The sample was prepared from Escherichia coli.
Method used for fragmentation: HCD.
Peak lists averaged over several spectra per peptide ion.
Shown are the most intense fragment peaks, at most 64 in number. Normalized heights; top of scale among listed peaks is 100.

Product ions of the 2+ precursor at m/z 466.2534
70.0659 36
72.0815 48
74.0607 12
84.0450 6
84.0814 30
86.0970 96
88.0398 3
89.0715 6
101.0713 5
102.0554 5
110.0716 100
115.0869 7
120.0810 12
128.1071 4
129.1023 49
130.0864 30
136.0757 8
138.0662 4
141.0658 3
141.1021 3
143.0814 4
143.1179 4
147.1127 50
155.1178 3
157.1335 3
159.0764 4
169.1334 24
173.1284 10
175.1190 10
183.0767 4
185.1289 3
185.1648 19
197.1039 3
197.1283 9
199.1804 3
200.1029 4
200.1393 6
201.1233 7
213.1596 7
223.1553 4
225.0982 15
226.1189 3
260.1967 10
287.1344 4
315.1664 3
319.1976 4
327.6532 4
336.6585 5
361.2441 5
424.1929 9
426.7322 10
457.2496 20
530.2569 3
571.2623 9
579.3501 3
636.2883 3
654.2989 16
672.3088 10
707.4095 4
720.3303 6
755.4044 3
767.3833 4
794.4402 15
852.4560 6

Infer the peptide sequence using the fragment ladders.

The 2+ precursor at m/z 466.2534 corresponds to a neutral mass of 930.492 Da.

y series read C-terminus first; origin at water plus a proton (19.018):
y1 147.1127: +128.0949 = K
y2 260.1967: +113.0840 = L/I
y3 361.2441: +101.0474 = T
y5 579.3501: +218.1060 = a gap that fits A + F (order open)
y6 707.4095: +128.0594 = Q
y7 794.4402: +87.0307 = S
Step from the last y ion to MH+: 137.06 = H

Take a proton (1.007) as the start and read the b series from the N-terminus:
b2 225.0982: +224.0909 = a gap that fits H + S (order open)
b4 424.1929: +199.0947 = a gap that fits A + Q (order open)
b5 571.2623: +147.0694 = F
b6 672.3088: +101.0465 = T
Final b -> MH+ less water: 241.18 = a gap that fits K + L/I (order open)

The complement of y 579.3501 lies 71.04 from b 424.1929: A

For the matched peptide, HSQAFTIK, the calculated mass is 930.492 Da. The steps do not tell L from I, so the letters chosen there are not shown by the ladders.

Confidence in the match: almost certain, 99%
What each peak is: 74.0607 = imm(T); 84.0450 = imm(Q-NH3); 84.0814 = imm(K-NH3); 86.0970 = imm(L/I); 101.0713 = imm(Q); 110.0716 = imm(H); 120.0810 = imm(F); 129.1023 = y1-H2O; 130.0864 = y1-NH3; 147.1127 = y1; 197.1039 = a2; 200.1029 = QA internal; 225.0982 = b2; 260.1967 = y2; 287.1344 = SQA internal; 327.6532 = b6-H2O^2; 336.6585 = b6^2; 361.2441 = y3; 424.1929 = b4; 457.2496 = parent-H2O^2; 571.2623 = b5; 579.3501 = y5; 654.2989 = b6-H2O; 672.3088 = b6; 707.4095 = y6; 767.3833 = b7-H2O; 794.4402 = y7